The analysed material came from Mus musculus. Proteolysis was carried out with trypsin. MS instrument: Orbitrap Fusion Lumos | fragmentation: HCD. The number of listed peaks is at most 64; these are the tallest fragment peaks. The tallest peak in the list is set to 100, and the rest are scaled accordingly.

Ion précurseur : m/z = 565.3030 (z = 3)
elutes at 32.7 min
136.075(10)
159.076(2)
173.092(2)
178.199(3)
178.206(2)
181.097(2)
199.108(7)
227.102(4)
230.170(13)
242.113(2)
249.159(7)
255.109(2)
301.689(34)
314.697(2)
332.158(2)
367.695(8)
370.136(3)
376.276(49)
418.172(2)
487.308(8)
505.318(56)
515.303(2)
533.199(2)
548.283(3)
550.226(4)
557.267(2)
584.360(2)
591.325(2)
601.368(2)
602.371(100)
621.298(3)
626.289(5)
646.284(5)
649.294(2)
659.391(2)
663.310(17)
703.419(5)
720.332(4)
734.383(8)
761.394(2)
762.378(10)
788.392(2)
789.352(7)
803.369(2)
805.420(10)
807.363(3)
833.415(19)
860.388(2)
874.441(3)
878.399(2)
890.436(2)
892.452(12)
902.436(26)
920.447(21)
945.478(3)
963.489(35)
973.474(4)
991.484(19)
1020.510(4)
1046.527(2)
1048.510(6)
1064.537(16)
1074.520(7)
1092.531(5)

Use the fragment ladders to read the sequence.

From precursor m/z 565.3030 and charge 3+, the neutral mass comes to 1692.887 Da.

y series from the C-terminal end, starting value H2O + H+ (19.018):
y1 376.276: +357.258 = K(+229.16)
y2 505.318: +129.042 = E
y3 602.371: +97.053 = P
y4 703.419: +101.048 = T
MH+ exceeds the last y ion by 990.48, corresponding to an unread stretch

Reading from the N-terminal end, the b series starts at a proton (1.007):
b 548.283: +547.276 = an unread stretch
b 663.310: +115.027 = D
b 762.378: +99.068 = V
b 833.415: +71.037 = A
b 920.447: +87.032 = S
b 991.484: +71.037 = A
b 1092.531: +101.047 = T
Subtract the last b ion from the whole peptide (MH+, less water): 583.35 = an unread stretch

Together the steps give (547.276 Da)DVASATPEK(+229.16), with each open stretch written as its mass.

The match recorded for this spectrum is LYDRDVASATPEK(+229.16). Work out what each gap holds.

LYDR accounts for the 547.276 gap (calc. 547.275).
Its calculated mass is 1692.889 Da, and the precursor gives 1692.887.

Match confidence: 99%
Labelled peaks:
136.075,imm Y
159.076,AS internal
173.092,AT internal
181.097,TP-H2O internal
199.108,TP internal
227.102,PE internal
230.170,whole tag
249.159,a2
301.689,y3^2
332.158,b5^2
376.276,y1
487.308,y2-H2O
505.318,y2
548.283,b4
550.226,YDRD internal
584.360,y3-H2O
602.371,y3
646.284,b5-NH3
663.310,b5
703.419,y4
734.383,a6
762.378,b6
805.420,a7
833.415,b7
892.452,a8
902.436,b8-H2O
920.447,b8
963.489,a9
973.474,b9-H2O
991.484,b9
1064.537,a10
1074.520,b10-H2O
1092.531,b10